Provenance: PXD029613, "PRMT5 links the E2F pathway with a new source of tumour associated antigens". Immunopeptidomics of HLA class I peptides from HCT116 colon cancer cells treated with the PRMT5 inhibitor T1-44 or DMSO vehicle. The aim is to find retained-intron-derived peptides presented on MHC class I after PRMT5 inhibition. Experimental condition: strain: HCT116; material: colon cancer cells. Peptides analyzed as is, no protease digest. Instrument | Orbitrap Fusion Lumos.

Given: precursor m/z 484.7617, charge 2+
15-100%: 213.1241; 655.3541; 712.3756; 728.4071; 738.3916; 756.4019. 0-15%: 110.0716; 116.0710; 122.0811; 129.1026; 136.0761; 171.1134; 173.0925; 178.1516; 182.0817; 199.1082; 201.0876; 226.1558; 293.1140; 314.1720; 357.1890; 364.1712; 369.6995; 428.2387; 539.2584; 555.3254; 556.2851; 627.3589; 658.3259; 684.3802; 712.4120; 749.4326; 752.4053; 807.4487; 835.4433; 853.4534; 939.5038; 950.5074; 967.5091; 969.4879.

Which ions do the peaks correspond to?
116.0710: y1; 171.1134: internal AV; 173.0925: a2; 199.1082: internal TP; 201.0876: b2; 213.1241: y2; 314.1720: y3; 357.1890: b3; 369.6995: b7-H2O^2+; 539.2584: b5-NH3; 556.2851: b5; 627.3589: a6; 655.3541: b6; 728.4071: a7; 738.3916: b7-H2O; 756.4019: b7; 835.4433: b8-H2O; 853.4534: b8

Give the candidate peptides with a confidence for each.
AERQAVTPP, very high

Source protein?
Phosphoacetylglucosamine mutase (PGM3, O95394), residues 467 to 475.

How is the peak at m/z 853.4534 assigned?
The peak at m/z 853.4534 comes from b8, that is, the first 8 residues (AERQAVTP), charge 1+.